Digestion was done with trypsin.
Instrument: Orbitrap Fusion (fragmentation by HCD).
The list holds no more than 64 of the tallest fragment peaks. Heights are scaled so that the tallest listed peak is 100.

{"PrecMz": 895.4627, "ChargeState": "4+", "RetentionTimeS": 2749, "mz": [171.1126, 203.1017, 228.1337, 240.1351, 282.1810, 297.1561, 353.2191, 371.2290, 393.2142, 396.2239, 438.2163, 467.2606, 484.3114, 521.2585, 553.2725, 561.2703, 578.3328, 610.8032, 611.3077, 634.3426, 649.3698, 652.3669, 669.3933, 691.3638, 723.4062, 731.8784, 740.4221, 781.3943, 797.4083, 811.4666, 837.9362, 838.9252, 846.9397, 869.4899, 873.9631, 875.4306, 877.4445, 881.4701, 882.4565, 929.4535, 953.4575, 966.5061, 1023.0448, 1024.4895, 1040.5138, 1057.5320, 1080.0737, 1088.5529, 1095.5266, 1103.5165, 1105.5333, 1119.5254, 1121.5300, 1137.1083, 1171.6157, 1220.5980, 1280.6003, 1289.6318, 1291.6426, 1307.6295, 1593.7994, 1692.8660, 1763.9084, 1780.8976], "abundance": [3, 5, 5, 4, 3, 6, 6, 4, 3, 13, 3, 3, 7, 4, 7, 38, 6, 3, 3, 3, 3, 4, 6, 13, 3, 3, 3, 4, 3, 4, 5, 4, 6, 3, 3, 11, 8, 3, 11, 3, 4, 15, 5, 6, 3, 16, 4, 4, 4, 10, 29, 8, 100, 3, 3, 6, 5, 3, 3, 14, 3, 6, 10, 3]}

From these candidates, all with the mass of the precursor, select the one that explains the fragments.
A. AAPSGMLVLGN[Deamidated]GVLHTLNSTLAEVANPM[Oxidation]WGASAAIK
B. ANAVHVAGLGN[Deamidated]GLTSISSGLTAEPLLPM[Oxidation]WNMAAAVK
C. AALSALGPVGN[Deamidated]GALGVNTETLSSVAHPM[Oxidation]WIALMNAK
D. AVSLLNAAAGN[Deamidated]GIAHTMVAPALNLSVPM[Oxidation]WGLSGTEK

D: AVSLLNAAAGN[Deamidated]GIAHTMVAPALNLSVPM[Oxidation]WGLSGTEK. b and y ions that find a matching peak: 2 for A, 0 for B, 0 for C and 26 for D.

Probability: 0.85
Peak annotations:
- 171.1126: b2
- 228.1337: internal LN
- 240.1351: b3-H2O
- 282.1810: internal PAL
- 353.2191: b4-H2O
- 371.2290: b4
- 396.2239: internal PALN
- 484.3114: b5
- 521.2585: y5
- 561.2703: y10^2
- 610.8032: y11^2
- 611.3077: y11^2+i
- 634.3426: y6
- 652.3669: b7-NH3
- 669.3933: b7
- 691.3638: y7
- 723.4062: b8-NH3
- 731.8784: b16^2
- 740.4221: b8
- 797.4083: b17^2
- 811.4666: b9
- 837.9362: b18-H2O^2
- 846.9397: b18^2
- 877.4445: y8
- 882.4565: b19^2
- 966.5061: b21^2
- 1023.0448: b22^2
- 1024.4895: y9
- 1057.5320: y10-CH4SO
- 1080.0737: b23^2
- 1103.5165: y10-H2O
- 1121.5300: y10
- 1171.6157: b25-NH3^2
- 1220.5980: y11
- 1289.6318: y12-H2O
- 1307.6295: y12
- 1593.7994: b17
- 1692.8660: b18
- 1763.9084: b19